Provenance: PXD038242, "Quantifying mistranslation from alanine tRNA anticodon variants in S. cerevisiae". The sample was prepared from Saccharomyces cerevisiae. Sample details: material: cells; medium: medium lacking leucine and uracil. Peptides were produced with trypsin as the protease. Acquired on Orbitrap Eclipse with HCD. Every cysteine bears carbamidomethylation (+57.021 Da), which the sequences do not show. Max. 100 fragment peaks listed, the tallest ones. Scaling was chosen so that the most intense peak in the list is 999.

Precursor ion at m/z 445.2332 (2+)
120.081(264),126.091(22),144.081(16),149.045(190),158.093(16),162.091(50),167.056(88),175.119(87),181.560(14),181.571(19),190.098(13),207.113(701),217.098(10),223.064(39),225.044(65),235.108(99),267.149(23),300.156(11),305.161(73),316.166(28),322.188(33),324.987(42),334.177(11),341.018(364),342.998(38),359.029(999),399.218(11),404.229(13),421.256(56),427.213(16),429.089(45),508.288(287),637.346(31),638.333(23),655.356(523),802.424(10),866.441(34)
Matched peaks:
175.119  y1
322.188  y2
421.256  y3
508.288  y4
655.356  y5
802.424  y6
235.108  b2
158.093  y1-NH3
305.161  y2-NH3
404.229  y3-NH3
637.346  y5-H2O
638.333  y5-NH3
217.098  b2-H2O
207.113  a2
316.166  internal-FSV-H2O
334.177  internal-FSV
120.081  imm(F)
Top candidate: SFFSVFR (confidence 99%)
Chemical formula: C44H60N10O10; Monoisotopic mass: 888.4494 Da; Precursor error: +2.8 ppm; Bonds covered: 6 of 6; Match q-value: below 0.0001; From protein: Serine/threonine-protein kinase AKL1 (AKL1, P38080); Residues: 1099-1105; Measured neutral mass: 888.452 Da; Residues the ladder does not order: none